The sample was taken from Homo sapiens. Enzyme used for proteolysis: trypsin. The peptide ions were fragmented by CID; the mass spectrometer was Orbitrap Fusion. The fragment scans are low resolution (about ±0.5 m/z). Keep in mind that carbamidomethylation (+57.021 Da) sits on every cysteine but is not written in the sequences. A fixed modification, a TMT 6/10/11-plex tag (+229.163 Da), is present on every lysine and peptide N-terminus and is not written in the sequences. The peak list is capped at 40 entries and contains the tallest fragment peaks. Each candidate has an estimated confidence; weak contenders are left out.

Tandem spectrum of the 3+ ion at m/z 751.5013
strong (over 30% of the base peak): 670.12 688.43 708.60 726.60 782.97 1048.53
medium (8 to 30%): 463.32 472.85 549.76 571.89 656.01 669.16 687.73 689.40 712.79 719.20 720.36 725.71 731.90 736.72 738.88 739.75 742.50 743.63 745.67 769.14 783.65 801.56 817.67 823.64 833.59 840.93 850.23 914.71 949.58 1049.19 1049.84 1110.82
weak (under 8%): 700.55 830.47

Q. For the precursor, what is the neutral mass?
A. 2251.482 Da; that is (m/z − 1.00728) times 3.

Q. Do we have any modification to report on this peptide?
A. No.

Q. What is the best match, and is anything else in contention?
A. KKPTPVLLPQSK
Conf.: firm

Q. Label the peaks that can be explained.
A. y2 463.32; b2++ 472.85; b4++ 571.89; b6++ 670.12; y4 688.43; y4 isotope 689.40; b7++ 726.60; prec-H2O+++ 745.67; b8++ 782.97; y5 801.56; y11++ 833.59; y6 914.71; y8 1110.82

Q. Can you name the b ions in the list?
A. b2, b4, b6, b7 and b8.